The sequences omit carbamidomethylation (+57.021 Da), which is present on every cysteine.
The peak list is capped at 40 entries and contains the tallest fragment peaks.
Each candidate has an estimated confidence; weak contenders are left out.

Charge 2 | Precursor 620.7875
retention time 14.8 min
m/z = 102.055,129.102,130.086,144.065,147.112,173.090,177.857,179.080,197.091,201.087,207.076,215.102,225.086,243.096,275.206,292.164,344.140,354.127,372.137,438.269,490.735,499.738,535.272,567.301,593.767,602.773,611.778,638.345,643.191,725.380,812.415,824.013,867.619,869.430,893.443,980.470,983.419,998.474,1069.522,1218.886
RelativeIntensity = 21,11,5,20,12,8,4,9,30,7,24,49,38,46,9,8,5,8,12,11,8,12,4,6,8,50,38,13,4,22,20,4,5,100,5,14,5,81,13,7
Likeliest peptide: (+42.01)-EAEGSSAEYKK (confident, 99%)
Modifications: acetylation on the N-terminus
Formula: C52H81N13O22
Calculated monoisotopic mass: 1239.5619 Da
Error: -1.2 ppm
Share of listed intensity explained: 78%
Source protein: Nuclear autoantigenic sperm protein (NASP, P49321)
Precursor neutral mass: 1239.560 Da
Residues whose order the peaks leave open: A7-E8
Assigned peaks:
869.430,y8
998.474,y9
215.102,a2
243.096,b2
225.086,b2-H2O
611.778,precursor-H2O++
725.380,y6
102.055,imm E
812.415,y7
144.065,a1
980.470,y9-H2O
1069.522,y10
638.345,y5
372.137,b3
147.112,y1
499.738,y9++
129.102,y1-H2O
438.269,y3
275.206,y2
292.164,YK internal
490.735,y9-H2O++
354.127,b3-H2O
173.090,AE-CO internal
201.087,AE internal
130.086,y1-NH3
344.140,a3

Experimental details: The sample was obtained from Homo sapiens. Cleaved with trypsin. The data were collected using HCD fragmentation.